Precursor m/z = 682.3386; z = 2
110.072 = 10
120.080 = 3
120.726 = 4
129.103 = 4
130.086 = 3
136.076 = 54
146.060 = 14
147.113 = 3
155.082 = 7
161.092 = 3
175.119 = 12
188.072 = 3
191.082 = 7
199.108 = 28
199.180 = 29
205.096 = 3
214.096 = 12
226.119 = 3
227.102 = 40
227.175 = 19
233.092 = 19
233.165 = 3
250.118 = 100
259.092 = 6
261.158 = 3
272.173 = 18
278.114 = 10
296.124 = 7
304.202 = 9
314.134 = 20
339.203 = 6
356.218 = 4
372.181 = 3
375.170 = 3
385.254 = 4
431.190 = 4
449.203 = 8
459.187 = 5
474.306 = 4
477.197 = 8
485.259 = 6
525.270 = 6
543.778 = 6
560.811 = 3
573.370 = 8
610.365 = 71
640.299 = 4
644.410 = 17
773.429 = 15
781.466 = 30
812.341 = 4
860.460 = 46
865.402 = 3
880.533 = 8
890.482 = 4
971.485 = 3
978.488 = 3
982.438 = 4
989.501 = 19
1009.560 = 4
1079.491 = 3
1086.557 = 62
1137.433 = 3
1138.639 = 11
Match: NYPESYPQLPR
Certainty: 0.99
Bonds covered: 8 of 10
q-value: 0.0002
Order taken from the database: N1-Y2, P7-Q8
Labelled peaks: 250.118 a_2, 610.365 y_5, 1086.557 y_9, 136.076 Y immonium, 860.460 y_7, 227.102 int PE, 199.108 int PE-28, 314.134 int PES, 989.501 y_8, 272.173 y_2, 773.429 y_6, 175.119 y_1, 278.114 b_2, 477.197 int YPES, 296.124 int PES-18, 543.778 y_9^2+, 339.203 int PQL, 385.254 y_3, 226.119 int PQ, 971.485 y_8-18, 375.170 b_3

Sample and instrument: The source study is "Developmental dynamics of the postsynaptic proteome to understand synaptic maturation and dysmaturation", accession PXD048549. Species listed for the study: Callithrix jacchus and Mus musculus. Conditions of this sample: health: normal; time: adult; extract: postsynaptic density fraction. The proteins were cleaved with trypsin. Run on Q Exactive HF-X, fragmented with HCD.